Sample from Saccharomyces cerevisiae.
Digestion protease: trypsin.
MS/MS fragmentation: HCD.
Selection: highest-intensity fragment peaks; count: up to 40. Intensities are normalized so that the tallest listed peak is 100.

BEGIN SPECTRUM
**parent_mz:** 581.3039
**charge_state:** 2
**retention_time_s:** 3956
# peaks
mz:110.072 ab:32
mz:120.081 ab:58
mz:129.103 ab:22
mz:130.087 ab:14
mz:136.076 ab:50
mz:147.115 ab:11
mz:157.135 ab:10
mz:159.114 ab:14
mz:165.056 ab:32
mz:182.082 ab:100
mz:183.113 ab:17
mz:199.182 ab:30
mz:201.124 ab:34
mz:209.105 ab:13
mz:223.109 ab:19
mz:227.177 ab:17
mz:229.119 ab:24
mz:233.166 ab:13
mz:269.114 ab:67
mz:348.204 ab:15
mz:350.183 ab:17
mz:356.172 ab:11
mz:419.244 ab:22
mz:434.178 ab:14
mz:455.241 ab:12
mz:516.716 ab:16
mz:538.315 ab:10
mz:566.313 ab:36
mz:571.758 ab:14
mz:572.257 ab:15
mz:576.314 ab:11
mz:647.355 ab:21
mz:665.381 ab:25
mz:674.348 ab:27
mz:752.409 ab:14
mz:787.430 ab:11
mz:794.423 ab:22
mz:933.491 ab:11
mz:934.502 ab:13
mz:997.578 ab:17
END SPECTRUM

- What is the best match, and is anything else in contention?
  LDPIHAFVSY
How sure: 0.99
Could also be: none found

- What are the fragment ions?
  182.082 [y1+], 269.114 [y2+], 933.491 [y8+], 229.119 [b2+], 576.314 [b5+], 647.355 [b6+], 794.423 [b7+], 201.124 [a2+], 209.105 [int(HA)], 348.204 [int(PIH)], 356.172 [int(HAF)], 419.244 [int(PIHA)], 455.241 [int(HAFV)], 566.313 [int(PIHAF)], 665.381 [int(PIHAFV)], 110.072 [imm H], 120.081 [imm F], 136.076 [imm Y]

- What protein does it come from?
  Mitochondrial import inner membrane translocase subunit TIM50 (TIM50, Q02776), residues 252 to 261.